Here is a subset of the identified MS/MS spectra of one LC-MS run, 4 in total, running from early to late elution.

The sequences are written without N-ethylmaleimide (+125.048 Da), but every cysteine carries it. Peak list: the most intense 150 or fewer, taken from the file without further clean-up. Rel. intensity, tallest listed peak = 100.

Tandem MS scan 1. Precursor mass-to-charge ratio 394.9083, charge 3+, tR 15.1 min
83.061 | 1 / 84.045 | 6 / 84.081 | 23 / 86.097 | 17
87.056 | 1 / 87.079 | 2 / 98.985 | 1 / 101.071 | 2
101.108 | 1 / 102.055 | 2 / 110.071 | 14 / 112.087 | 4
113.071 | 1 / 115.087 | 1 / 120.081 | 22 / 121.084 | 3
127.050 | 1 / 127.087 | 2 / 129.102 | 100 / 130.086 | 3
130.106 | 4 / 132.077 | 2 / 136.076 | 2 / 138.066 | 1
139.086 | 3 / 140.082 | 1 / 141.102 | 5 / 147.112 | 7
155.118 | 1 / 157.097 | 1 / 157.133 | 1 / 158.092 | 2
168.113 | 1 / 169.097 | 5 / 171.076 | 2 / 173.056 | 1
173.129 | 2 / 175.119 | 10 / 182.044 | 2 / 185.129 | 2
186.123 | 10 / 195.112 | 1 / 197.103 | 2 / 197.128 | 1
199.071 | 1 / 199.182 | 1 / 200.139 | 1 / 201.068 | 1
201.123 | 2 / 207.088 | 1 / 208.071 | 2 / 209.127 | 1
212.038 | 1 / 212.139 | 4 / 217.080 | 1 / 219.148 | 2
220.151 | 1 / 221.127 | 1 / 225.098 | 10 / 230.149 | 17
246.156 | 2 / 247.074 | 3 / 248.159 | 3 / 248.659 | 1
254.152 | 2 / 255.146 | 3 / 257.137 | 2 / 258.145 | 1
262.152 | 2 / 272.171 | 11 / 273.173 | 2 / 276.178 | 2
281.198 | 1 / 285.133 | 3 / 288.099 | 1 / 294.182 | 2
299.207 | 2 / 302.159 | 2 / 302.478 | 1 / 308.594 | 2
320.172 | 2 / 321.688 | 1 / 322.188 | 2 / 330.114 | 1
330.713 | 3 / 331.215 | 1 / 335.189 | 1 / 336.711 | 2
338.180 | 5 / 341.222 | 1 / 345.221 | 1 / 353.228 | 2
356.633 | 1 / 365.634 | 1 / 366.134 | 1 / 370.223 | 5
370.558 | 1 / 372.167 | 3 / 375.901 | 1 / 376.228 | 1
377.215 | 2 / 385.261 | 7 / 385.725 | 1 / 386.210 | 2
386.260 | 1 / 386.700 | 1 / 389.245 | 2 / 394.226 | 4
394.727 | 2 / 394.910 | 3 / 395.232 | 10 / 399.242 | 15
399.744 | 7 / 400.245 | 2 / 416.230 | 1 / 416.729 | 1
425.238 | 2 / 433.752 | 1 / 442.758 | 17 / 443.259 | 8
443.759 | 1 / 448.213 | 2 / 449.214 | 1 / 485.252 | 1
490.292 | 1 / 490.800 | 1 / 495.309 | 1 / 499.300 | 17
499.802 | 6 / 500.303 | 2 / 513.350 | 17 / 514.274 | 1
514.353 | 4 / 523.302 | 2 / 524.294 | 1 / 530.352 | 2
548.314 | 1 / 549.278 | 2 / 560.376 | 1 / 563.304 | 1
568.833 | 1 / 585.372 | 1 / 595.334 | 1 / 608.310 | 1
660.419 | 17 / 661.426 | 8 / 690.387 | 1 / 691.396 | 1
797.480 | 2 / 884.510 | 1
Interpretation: GKISHFKIPR
Posterior probability: 0.99
Alternatives: none in contention
Modified residues: none
Monoisotopic mass: 1181.7033 Da
Marked peaks: 175.12 y1, 272.17 y2, 513.35 y4, 660.42 y5, 330.71 y5 2+, 797.48 y6, 399.24 y6 2+, 884.51 y7, 442.76 y7 2+, 499.30 y8 2+, 375.90 y9 3+, 186.12 b2, 299.21 b3, 523.30 b5, 262.15 b5 2+, 158.09 y1-NH3, 255.15 y2-NH3, 433.75 y7-H2O 2+, 490.29 y8-H2O 2+, 168.11 b2-H2O, 169.10 b2-NH3, 281.20 b3-H2O, 141.10 b3-H2O 2+, 394.91 parent 3+, 173.13 int IS-CO, 197.10 int SH-CO, 201.12 int IS, 207.09 int SH-H2O, 225.10 int SH, 257.14 int HF-CO, 285.13 int HF, 320.17 int ISH-H2O, 338.18 int ISH, 372.17 int SHF, 485.25 int ISHF, 84.08 immonium K-NH3, 86.10 immonium L/I, 101.11 immonium K, 110.07 immonium H, 112.09 immonium R-NH3, 120.08 immonium F, 121.08 immonium F 13C, 273.17 y2 13C, 331.22 y5 2+ 13C, 399.74 y6 2+ 13C, 400.25 y6 2+ 13C2, 443.26 y7 2+ 13C, 443.76 y7 2+ 13C2, 499.80 y8 2+ 13C, 500.30 y8 2+ 13C2, 514.35 y4 13C, 661.43 y5 13C

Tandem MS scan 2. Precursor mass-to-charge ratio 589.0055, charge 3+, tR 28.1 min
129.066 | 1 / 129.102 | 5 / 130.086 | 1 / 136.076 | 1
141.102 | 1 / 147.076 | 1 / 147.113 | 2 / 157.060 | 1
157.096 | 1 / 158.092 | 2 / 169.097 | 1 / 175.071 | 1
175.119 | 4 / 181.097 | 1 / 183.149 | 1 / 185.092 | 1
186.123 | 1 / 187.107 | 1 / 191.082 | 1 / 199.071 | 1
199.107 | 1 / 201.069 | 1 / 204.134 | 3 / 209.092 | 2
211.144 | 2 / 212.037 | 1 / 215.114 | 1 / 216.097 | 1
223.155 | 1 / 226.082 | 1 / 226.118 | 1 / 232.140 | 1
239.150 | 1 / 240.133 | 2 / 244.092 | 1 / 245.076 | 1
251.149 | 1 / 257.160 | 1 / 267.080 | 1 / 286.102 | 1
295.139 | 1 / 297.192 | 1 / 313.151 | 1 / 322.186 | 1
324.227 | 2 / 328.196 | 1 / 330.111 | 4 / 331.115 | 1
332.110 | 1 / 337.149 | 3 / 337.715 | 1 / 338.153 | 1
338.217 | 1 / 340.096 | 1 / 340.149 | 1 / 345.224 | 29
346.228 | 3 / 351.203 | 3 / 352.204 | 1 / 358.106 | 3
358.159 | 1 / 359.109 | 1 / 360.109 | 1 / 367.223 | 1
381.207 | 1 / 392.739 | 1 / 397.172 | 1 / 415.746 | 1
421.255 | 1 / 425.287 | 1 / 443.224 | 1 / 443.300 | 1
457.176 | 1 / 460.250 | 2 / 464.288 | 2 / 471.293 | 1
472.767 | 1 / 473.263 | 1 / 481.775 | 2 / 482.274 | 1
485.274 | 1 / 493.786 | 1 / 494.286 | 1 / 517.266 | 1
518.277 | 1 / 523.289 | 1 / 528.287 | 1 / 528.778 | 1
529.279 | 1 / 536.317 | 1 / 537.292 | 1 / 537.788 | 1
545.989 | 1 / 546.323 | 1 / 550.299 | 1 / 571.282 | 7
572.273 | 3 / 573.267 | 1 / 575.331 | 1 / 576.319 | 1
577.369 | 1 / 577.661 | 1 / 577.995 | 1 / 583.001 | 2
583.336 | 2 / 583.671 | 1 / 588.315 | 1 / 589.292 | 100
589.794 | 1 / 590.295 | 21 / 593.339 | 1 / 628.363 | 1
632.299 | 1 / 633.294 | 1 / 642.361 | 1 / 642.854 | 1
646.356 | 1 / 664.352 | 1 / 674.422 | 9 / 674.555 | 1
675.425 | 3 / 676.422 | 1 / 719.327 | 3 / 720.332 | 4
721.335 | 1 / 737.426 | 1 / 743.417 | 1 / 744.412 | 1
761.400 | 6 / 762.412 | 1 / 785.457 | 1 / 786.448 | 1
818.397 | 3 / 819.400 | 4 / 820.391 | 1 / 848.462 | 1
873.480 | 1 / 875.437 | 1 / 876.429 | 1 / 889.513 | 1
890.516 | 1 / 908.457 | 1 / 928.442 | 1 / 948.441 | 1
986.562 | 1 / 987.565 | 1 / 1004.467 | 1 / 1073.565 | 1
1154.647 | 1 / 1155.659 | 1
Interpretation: EPQKKPAPSQPLLFGK
Posterior probability: 0.99
Alternatives: none in contention
Modified residues: none
Monoisotopic mass: 1763.9934 Da
Species: Rattus norvegicus
Marked peaks: 147.11 y1, 204.13 y2, 351.20 y3, 464.29 y4, 577.37 y5, 674.42 y6, 337.72 y6 2+, 889.51 y8, 986.56 y9, 493.79 y9 2+, 1154.65 y11, 545.99 y15 3+, 129.10 y1-H2O, 130.09 y1-NH3, 186.12 y2-H2O, 187.11 y2-NH3, 785.46 y7-NH3, 485.27 y9-NH3 2+, 209.09 b2-H2O, 337.15 b3-H2O, 593.34 b5-H2O, 473.26 b9-H2O 2+, 1073.57 b10-H2O, 537.29 b10-H2O 2+, 642.36 b12-H2O 2+, 642.85 b12-NH3 2+, 199.11 a2, 583.00 parent-H2O 3+, 295.14 int PSQ-H2O, 297.19 int KPA, 313.15 int PSQ, 324.23 int PLL, 425.29 int KKPA, 471.29 int PLLF, 523.29 int PSQPL, 338.15 b3-H2O 13C, 338.22 y6 2+ 13C, 352.20 y3 13C, 494.29 y9 2+ 13C, 546.32 y15 3+ 13C, 583.34 parent-H2O 3+ 13C, 583.67 parent-H2O 3+ 13C2, 675.43 y6 13C, 676.42 y6 13C2, 890.52 y8 13C, 987.57 y9 13C, 1155.66 y11 13C

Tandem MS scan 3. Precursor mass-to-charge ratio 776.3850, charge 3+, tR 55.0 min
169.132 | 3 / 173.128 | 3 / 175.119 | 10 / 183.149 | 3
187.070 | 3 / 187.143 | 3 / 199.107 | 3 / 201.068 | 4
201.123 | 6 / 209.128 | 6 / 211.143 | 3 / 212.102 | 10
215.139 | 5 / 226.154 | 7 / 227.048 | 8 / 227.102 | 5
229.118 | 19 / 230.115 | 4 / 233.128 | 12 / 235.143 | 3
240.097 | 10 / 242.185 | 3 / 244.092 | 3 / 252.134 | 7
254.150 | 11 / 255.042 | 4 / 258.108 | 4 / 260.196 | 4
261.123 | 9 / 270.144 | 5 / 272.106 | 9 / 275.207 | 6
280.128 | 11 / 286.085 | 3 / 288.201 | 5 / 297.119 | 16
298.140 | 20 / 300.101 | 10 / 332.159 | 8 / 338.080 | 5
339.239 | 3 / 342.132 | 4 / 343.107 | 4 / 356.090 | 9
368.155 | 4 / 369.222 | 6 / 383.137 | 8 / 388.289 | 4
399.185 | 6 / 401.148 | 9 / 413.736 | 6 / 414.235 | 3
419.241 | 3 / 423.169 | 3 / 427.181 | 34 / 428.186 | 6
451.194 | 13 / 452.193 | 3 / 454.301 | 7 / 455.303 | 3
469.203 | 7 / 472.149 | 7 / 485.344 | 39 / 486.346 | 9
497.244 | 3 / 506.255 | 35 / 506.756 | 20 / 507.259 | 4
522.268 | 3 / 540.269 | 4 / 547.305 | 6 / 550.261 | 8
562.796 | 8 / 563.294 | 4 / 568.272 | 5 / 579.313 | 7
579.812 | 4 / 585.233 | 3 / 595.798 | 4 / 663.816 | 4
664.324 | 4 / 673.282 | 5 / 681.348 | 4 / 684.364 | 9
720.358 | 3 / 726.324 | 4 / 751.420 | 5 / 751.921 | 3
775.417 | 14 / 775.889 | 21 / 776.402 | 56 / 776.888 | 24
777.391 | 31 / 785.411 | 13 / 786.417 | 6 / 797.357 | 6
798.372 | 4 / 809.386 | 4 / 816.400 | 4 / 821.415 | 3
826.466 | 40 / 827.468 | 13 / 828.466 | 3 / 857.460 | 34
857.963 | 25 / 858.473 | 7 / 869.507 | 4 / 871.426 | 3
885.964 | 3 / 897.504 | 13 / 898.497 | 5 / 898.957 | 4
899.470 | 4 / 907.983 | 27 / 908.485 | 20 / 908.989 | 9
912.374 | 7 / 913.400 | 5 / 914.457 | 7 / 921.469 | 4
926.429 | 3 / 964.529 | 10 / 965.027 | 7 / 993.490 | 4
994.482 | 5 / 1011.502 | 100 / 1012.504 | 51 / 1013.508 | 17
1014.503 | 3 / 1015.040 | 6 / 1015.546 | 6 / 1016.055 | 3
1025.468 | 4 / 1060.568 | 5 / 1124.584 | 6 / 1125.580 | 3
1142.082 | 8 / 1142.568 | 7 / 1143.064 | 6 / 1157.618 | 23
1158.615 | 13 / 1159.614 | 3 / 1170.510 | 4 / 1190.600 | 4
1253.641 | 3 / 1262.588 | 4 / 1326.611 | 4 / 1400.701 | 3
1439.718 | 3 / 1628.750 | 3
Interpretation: EQGATVLCGGEPYAPEDPKLK
Posterior probability: 0.90
Alternatives: none in contention
Modified residues: only the fixed ones
Monoisotopic mass: 2326.1151 Da
Species: Rattus norvegicus
Marked peaks: 260.20 y2, 388.29 y3, 485.34 y4, 826.47 y7, 413.74 y7 2+, 897.50 y8, 1060.57 y9, 1157.62 y10, 579.31 y10 2+, 1400.70 y13, 1628.75 y14, 871.43 y15 2+, 258.11 b2, 1170.51 b11, 242.19 y2-H2O, 522.27 y9-NH3 2+, 240.10 b2-H2O, 297.12 b3-H2O, 368.16 b4-H2O, 469.20 b5-H2O, 568.27 b6-H2O, 681.35 b7-H2O, 1025.47 b19-H2O 2+, 230.12 a2, 244.09 int GGE, 280.13 int APE-H2O, 298.14 int APE, 332.16 int PYA, 339.24 int PKL, 342.13 int PED, 343.11 int CGG, 472.15 int CGGE, 673.28 int PYAPED, 414.24 y7 2+ 13C, 486.35 y4 13C, 579.81 y10 2+ 13C, 827.47 y7 13C, 828.47 y7 13C2, 1158.62 y10 13C, 1159.61 y10 13C2

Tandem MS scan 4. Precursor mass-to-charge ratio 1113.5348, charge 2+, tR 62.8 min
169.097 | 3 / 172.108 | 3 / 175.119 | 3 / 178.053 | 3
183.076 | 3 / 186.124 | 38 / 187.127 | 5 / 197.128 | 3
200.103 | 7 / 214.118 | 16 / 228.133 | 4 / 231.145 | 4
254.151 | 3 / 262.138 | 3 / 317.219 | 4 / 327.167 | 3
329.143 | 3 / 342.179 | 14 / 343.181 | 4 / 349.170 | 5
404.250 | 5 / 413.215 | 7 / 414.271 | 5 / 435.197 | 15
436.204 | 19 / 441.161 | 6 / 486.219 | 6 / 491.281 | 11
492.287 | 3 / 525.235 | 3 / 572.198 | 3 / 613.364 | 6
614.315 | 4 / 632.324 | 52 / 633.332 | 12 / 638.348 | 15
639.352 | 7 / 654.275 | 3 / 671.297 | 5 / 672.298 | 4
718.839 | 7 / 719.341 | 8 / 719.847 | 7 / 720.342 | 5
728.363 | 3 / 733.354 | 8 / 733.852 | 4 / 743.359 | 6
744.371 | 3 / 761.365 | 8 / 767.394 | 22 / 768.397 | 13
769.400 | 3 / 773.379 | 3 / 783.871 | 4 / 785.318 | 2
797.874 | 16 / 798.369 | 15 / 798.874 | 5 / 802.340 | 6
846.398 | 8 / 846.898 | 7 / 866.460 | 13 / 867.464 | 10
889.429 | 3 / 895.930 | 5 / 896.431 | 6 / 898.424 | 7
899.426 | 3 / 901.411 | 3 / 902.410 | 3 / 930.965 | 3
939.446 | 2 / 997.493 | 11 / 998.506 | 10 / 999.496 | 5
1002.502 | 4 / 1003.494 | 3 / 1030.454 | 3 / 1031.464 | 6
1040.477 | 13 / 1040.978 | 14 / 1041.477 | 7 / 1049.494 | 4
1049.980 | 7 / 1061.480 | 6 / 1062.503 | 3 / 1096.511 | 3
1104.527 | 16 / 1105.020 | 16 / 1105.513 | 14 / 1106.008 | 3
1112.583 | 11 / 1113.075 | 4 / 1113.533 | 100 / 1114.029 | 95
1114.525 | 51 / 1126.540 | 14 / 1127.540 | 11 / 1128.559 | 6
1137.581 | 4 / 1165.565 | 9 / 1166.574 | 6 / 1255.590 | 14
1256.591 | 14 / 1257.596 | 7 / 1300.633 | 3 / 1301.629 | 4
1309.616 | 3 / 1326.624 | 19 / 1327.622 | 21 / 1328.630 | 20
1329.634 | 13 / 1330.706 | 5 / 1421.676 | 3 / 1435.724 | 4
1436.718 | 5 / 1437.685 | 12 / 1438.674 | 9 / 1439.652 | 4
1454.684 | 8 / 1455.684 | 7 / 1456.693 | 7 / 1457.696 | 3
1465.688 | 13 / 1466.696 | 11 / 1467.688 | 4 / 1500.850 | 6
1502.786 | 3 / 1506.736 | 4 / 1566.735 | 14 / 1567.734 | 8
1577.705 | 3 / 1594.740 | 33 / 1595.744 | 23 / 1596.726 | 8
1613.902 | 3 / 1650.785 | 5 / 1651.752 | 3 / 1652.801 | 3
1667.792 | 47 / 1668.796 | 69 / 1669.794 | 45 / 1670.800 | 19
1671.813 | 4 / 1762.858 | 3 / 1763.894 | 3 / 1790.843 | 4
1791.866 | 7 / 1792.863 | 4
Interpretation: RYDLLCLYYHEPVSSDK
Posterior probability: 0.99
Alternatives: none in contention
Modified residues: only the fixed ones
Monoisotopic mass: 2225.0463 Da
Species: Rattus norvegicus
Marked peaks: 262.14 y2, 349.17 y3, 436.20 y4, 632.32 y6, 761.37 y7, 898.42 y8, 1061.48 y9, 1791.87 y14, 435.20 b3, 889.43 b6, 1002.50 b7, 1165.57 b8, 1465.69 b10, 733.35 b10 2+, 1594.74 b11, 797.87 b11 2+, 846.40 b12 2+, 1790.84 b13, 895.93 b13 2+, 939.45 b14 2+, 1040.48 b16 2+, 614.32 y6-H2O, 743.36 y7-H2O, 1577.71 b11-NH3, 1031.46 b16-H2O 2+, 1437.69 a10, 1566.74 a11, 1762.86 a13, 1104.53 parent-H2O 2+, 1113.53 parent 2+, 486.22 int PVSSD, 633.33 y6 13C, 733.85 b10 2+ 13C, 798.37 b11 2+ 13C, 798.87 b11 2+ 13C2, 846.90 b12 2+ 13C, 896.43 b13 2+ 13C, 899.43 y8 13C, 1040.98 b16 2+ 13C, 1041.48 b16 2+ 13C2, 1105.02 parent-H2O 2+ 13C, 1105.51 parent-H2O 2+ 13C2, 1106.01 parent-H2O 2+ 13C3, 1114.03 parent 2+ 13C, 1114.53 parent 2+ 13C2, 1166.57 b8 13C, 1466.70 b10 13C, 1467.69 b10 13C2, 1567.73 a11 13C, 1595.74 b11 13C, 1792.86 y14 13C

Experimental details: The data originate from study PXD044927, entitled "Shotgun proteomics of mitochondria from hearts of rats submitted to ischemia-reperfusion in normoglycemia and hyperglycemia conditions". Sample from Rattus norvegicus. Study of how hyperglycemia affects heart sensitivity to ischemia-reperfusion. Isolated rat hearts were perfused ex vivo with normoglycemic or hyperglycemic Krebs-Henseleit buffer and submitted to ischemia-reperfusion, and cardiac mitochondria were analysed by label-free shotgun proteomics. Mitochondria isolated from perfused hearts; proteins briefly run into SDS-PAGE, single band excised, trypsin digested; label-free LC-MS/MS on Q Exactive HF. The sample: material: cardiac mitochondria; treatment: ex vivo ischemia-reperfusion; medium: hyperglycemic Krebs-Henseleit buffer. The peptides result from digestion with trypsin. Instrument for these spectra: Q Exactive HF.